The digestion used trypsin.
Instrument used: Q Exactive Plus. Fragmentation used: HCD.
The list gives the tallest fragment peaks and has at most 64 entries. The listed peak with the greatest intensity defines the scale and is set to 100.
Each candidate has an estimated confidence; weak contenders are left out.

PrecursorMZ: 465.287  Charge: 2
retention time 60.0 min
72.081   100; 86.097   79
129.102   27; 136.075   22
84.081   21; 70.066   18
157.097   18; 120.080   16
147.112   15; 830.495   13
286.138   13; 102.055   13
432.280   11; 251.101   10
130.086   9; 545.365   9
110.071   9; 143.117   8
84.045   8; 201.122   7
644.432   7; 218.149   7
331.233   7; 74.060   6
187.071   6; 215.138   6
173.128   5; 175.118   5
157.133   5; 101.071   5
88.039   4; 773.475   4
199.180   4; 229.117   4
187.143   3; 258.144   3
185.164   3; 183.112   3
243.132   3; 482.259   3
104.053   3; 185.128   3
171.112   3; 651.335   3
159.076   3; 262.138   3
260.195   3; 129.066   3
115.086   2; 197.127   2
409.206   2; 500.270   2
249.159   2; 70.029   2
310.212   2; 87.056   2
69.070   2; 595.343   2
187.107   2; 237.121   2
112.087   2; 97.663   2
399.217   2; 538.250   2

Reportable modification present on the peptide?
No modification to report.

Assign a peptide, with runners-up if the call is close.
VGEVITLAK
Assignment confidence: 99%

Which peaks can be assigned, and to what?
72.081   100 imm(V); 86.097   79 imm(L/I)
129.102   27 a2; 136.075   22 unassigned
84.081   21 imm(K-NH3); 70.066   18 unassigned
157.097   18 b2; 120.080   16 unassigned
147.112   15 y1; 830.495   13 y8
286.138   13 b3; 102.055   13 imm(E)
432.280   11 y4; 251.101   10 unassigned
130.086   9 y1-NH3; 545.365   9 y5
110.071   9 unassigned; 143.117   8 unassigned
84.045   8 imm(E-H2O); 201.122   7 y2-NH3
644.432   7 y6; 218.149   7 y2
331.233   7 y3; 74.060   6 imm(T)
187.071   6 int(GE); 215.138   6 int(IT)
173.128   5 unassigned; 175.118   5 unassigned
157.133   5 int(LA-CO); 101.071   5 unassigned
88.039   4 unassigned; 773.475   4 y7
199.180   4 unassigned; 229.117   4 int(EV)
187.143   3 int(IT-CO); 258.144   3 a3
185.164   3 unassigned; 183.112   3 unassigned
243.132   3 unassigned; 482.259   3 unassigned
104.053   3 unassigned; 185.128   3 int(LA)
171.112   3 unassigned; 651.335   3 unassigned
159.076   3 int(GE-CO); 262.138   3 unassigned
260.195   3 unassigned; 129.066   3 unassigned
115.086   2 unassigned; 197.127   2 int(IT-H2O)
409.206   2 unassigned; 500.270   2 unassigned
249.159   2 unassigned; 70.029   2 unassigned
310.212   2 unassigned; 87.056   2 unassigned
69.070   2 unassigned; 595.343   2 unassigned
187.107   2 unassigned; 237.121   2 unassigned
112.087   2 unassigned; 97.663   2 unassigned
399.217   2 unassigned; 538.250   2 unassigned

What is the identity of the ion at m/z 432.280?
m/z 432.280 corresponds to y4, i.e. the last 4 residues (TLAK), charge 1+.

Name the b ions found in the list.
b2 and b3.

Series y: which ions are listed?
y1, y2, y3, y4, y5, y6, y7 and y8.

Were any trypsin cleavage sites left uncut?
No missed sites.